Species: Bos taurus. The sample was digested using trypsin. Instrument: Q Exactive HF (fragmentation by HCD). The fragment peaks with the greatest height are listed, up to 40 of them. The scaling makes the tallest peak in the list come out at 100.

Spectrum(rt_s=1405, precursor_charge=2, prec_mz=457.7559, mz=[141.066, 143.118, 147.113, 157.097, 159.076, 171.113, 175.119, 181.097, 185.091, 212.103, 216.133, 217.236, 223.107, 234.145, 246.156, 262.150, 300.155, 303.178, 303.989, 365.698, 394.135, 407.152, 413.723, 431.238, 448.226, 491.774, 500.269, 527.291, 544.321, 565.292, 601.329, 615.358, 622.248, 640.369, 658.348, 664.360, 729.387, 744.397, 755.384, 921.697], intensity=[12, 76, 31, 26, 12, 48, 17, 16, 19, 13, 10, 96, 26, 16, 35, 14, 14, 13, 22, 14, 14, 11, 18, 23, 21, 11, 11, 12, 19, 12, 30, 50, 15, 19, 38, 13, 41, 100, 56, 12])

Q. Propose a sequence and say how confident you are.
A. AVEALQQR
ID confidence: 99%
Next best: nothing close

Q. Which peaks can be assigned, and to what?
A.
143.118: a2+
171.113: b2+
175.119: y1+
300.155: b3+
303.178: y2+
413.723: y7-NH3++
431.238: y3+
527.291: y4-NH3+
544.321: y4+
615.358: y5+
744.397: y6+

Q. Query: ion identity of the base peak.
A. Peak at m/z 744.397, assigned y6+: the last 6 residues (EALQQR), charge 1+.

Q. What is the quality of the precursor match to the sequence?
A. Taking 457.7563 as the calculated m/z, the error equals -1.0 ppm.